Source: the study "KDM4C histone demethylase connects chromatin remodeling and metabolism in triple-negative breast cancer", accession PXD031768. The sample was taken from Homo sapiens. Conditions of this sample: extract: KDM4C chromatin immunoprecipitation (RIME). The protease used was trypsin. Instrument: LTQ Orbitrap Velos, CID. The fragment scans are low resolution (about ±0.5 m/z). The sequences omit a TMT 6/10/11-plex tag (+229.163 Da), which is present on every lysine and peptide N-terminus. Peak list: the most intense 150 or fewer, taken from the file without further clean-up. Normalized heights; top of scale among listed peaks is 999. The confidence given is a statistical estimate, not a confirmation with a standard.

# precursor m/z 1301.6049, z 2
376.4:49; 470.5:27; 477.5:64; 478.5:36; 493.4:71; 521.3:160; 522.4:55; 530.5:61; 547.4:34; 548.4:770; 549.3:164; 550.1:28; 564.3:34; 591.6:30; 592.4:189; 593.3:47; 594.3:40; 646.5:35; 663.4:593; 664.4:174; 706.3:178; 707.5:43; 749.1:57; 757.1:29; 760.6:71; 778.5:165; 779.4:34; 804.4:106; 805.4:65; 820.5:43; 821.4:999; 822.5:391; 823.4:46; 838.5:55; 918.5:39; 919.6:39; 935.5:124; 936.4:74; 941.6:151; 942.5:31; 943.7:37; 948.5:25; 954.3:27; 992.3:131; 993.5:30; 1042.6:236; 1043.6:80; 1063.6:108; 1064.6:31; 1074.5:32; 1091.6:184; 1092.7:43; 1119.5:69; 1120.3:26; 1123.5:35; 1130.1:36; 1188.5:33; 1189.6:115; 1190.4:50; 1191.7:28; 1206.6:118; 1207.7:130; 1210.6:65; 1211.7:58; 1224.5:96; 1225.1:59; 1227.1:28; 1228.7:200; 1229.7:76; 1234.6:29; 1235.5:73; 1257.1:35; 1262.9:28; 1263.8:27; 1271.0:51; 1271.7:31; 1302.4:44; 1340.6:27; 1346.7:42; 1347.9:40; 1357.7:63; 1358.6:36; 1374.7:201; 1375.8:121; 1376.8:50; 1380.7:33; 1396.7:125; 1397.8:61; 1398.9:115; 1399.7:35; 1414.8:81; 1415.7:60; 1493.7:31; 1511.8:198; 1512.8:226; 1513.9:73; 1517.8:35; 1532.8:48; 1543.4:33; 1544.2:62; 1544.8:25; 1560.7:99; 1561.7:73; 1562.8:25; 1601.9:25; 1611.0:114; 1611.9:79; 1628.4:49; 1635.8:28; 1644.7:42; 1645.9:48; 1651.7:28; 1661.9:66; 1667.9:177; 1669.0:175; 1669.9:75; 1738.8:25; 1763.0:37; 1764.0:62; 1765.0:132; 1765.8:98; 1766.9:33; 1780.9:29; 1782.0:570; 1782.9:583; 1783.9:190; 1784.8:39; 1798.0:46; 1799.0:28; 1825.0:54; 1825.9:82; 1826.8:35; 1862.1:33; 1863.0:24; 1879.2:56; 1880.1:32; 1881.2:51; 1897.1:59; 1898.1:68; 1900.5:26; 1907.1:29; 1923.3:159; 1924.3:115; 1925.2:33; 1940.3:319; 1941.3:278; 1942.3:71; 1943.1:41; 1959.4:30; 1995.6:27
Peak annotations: 376.4 y1 | 477.5 y2 | 493.4 a2 | 521.3 b2 | 522.4 b2 13C | 530.5 y3-H2O | 548.4 y3 | 549.3 y3 13C | 564.3 a3 | 592.4 b3 | 593.3 b3 13C | 646.5 y4-NH3 | 663.4 y4 | 664.4 y4 13C | 760.6 y5-H2O | 778.5 y5 | 779.4 y5 13C | 804.4 b5-NH3 | 805.4 b5-NH3 13C | 821.4 b5 | 822.5 b5 13C | 918.5 b6-NH3 | 935.5 b6 | 936.4 b6 13C | 941.6 y6 | 942.5 y6 13C | 1042.6 y7 | 1043.6 y7 13C | 1063.6 a8 | 1074.5 b8-NH3 | 1091.6 b8 | 1092.7 b8 13C | 1189.6 b9-NH3 | 1190.4 b9-NH3 13C | 1206.6 b9 | 1228.7 y8 | 1229.7 y8 13C | 1346.7 a11 | 1357.7 b11-NH3 | 1358.6 b11-NH3 13C | 1374.7 b11 | 1375.8 b11 13C | 1396.7 y10 | 1397.8 y10 13C | 1493.7 y11-H2O | 1511.8 y11 | 1512.8 y11 13C | 1532.8 a12 | 1560.7 b12 | 1561.7 b12 13C | 1611.0 y12 | 1611.9 y12 13C | 1644.7 b13-NH3 | 1645.9 b13-NH3 13C | 1661.9 b13 | 1667.9 y13 | 1669.0 y13 13C | 1764.0 y14-H2O | 1782.0 y14 | 1782.9 y14 13C | 1825.0 b14
Match: QYANDNGVDGE[Dehydrated]WTYDDATK (moderate); alternatively QYANDNGVD[Dehydrated]GEWTYDDATK (very low)
Organism: Streptococcus sp.